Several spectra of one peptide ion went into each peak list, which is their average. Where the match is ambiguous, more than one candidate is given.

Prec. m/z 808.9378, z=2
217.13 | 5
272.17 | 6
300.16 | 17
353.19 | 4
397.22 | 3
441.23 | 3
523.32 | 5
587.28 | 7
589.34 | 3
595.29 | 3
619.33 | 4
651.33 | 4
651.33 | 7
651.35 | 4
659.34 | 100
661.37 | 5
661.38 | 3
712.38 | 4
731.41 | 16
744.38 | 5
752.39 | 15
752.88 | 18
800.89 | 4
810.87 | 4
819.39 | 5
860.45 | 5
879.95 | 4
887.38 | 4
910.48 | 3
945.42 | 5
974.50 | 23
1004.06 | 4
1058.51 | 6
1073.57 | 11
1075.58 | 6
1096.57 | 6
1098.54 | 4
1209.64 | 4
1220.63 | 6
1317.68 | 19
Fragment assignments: 272.17 = a2 | 300.16 = b2 | 397.22 = b3 | 587.28 = int(PFVNE) | 589.34 = y5 | 659.34 = y12^2+ | 731.41 = y7 | 752.39 = y13^2+ | 752.88 = y13^2+ isotope | 860.45 = y8 | 974.50 = y9 | 1073.57 = y10 | 1220.63 = y11 | 1317.68 = y12
First choice: IWPFVNEAASELIK
Estimated probability: 99%
Chemical formula: C77H117N17O21 | Matched intensity: 69% | Bonds covered: 8 of 13 | Residues whose order the peaks leave open: S10-K14

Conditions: This sample is of Zea mays origin. These are CID spectra.